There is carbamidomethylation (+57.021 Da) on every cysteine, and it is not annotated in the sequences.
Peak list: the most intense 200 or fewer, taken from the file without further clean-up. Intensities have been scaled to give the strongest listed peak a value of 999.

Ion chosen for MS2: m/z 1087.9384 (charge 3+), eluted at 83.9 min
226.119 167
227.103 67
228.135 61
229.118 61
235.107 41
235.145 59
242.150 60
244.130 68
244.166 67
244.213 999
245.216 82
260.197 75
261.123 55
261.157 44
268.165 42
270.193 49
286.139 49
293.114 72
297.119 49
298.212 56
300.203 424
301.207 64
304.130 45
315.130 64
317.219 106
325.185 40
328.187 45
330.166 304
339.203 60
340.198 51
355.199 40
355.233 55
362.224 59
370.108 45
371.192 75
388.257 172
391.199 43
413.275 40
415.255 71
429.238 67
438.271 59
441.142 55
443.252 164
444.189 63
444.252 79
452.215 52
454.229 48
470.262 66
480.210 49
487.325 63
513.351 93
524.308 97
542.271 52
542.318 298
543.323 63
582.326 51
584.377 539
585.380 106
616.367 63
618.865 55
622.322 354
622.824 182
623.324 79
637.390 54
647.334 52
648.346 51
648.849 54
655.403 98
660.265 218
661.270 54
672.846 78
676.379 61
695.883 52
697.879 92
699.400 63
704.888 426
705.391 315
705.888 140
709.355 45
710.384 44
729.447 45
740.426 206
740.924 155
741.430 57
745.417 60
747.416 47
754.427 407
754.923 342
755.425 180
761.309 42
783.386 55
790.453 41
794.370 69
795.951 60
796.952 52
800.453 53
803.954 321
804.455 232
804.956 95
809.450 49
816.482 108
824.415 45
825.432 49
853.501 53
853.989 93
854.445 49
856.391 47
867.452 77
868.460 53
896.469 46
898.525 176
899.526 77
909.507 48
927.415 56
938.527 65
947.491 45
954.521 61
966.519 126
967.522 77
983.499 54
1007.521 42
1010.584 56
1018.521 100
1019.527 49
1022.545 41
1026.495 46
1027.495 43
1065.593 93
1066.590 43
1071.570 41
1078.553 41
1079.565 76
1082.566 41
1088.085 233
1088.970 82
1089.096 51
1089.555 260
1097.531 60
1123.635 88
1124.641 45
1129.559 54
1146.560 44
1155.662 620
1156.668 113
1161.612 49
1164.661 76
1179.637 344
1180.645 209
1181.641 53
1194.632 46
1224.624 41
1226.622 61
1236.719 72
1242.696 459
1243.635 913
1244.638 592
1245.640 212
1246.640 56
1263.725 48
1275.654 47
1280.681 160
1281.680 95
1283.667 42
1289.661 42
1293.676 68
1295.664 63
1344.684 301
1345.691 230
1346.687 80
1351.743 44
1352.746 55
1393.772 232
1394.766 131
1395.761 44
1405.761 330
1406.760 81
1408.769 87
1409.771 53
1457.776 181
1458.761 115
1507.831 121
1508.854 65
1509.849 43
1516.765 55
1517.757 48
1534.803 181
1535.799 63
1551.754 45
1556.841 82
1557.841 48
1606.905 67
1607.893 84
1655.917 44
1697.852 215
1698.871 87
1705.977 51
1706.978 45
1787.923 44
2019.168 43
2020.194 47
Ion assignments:
m/z 317.219: y3 +VAK
m/z 388.257: y4 +A
m/z 487.325: y5 +V
m/z 244.166: y5 2+
m/z 584.377: y6 +P
m/z 699.400: y7 +D
m/z 800.453: y8 +T
m/z 947.491: y9 +M[+15.9949]
m/z 1018.521: y10 +A
m/z 1243.635: y12 +PQ
m/z 622.322: y12 2+
m/z 1344.684: y13 +T
m/z 672.846: y13 2+
m/z 1457.776: y14 +L
m/z 1556.841: y15 +V
m/z 1655.917: y16 +V
m/z 330.166: b3 +TLD
m/z 443.252: b4 +I
m/z 542.318: b5 +V
m/z 655.403: b6 +I
m/z 898.525: b8 +KD
m/z 1123.635: b10 +PQ
m/z 1236.719: b11 +I
m/z 618.865: b11 2+
m/z 1351.743: b12 +D
m/z 676.379: b12 2+
m/z 1408.769: b13 +G
m/z 704.888: b13 2+
m/z 1507.831: b14 +V
m/z 754.427: b14 2+
m/z 1606.905: b15 +V
m/z 803.954: b15 2+
m/z 1705.977: b16 +V
m/z 2019.168: b19 +VLT
m/z 954.521: y10-CH4SO
m/z 1129.559: y11-NH3
m/z 1179.637: y12-CH4SO
m/z 1226.622: y12-NH3
m/z 1280.681: y13-CH4SO
m/z 1393.772: y14-CH4SO
m/z 524.308: b5-H2O
m/z 637.390: b6-H2O
m/z 695.883: b13-H2O 2+
m/z 745.417: b14-H2O 2+
m/z 415.255: a4
m/z 226.119: PQ internal
m/z 229.118: LD internal
m/z 242.150: QI internal
m/z 244.130: KD internal
m/z 268.165: PVA internal
m/z 286.139: IDG internal
m/z 298.212: VVV internal
m/z 328.187: DIV internal
m/z 339.203: PQI internal
m/z 355.233: GVVV internal
m/z 371.192: DGVV internal
m/z 413.275: VVLT internal
m/z 438.271: PVAVA internal
m/z 444.189: PQAM[+15.9949] internal
m/z 454.229: DPQI internal
m/z 660.265: PQAM[+15.9949]TD internal
m/z 444.252: b4 13C
m/z 543.323: b5 13C
m/z 585.380: y6 13C
m/z 622.824: y12 2+ 13C
m/z 623.324: y12 2+ 13C2
m/z 661.270: PQAM[+15.9949]TD internal 13C
m/z 705.391: b13 2+ 13C
m/z 705.888: b13 2+ 13C2
m/z 754.923: b14 2+ 13C
m/z 755.425: b14 2+ 13C2
m/z 804.455: b15 2+ 13C
m/z 804.956: b15 2+ 13C2
m/z 899.526: b8 13C
m/z 1019.527: y10 13C
m/z 1124.641: b10 13C
m/z 1180.645: y12-CH4SO 13C
m/z 1181.641: y12-CH4SO 13C2
m/z 1244.638: y12 13C
m/z 1245.640: y12 13C2
m/z 1246.640: y12 13C3
m/z 1281.680: y13-CH4SO 13C
m/z 1345.691: y13 13C
m/z 1346.687: y13 13C2
m/z 1352.746: b12 13C
m/z 1394.766: y14-CH4SO 13C
m/z 1395.761: y14-CH4SO 13C2
m/z 1409.771: b13 13C
m/z 1557.841: y15 13C
m/z 1706.978: b16 13C
Proposed sequence: TLDIVIKDPQIDGVVVVLTPQAM[+15.9949]TDPVAVAK (very high)
Modified residues: oxidation on M23; Calculated monoisotopic mass: 3260.7942 Da; Bonds covered: 23 of 30; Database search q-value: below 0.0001; Protein match: Acetyl-CoA synthetase, putative (EHI_178960, C4LUV9); Protein's organism: Entamoeba histolytica; Precursor neutral mass: 3260.793 Da; Stretches of unproven order: T1-D3, K7-D8, P9-Q10, P20-Q21, V29-K31

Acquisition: Organism: Entamoeba histolytica HM-1:IMSS. Recorded for this sample: strain: HM-1:IMSS; material: trophozoites; genotype: empty vector (pEhEx-HA mock); treatment: DSP crosslinking; medium: BIS medium; extract: anti-HA co-immunoprecipitation eluate. The proteins had been digested by trypsin. Measurements were performed with Orbitrap Fusion Lumos as the instrument.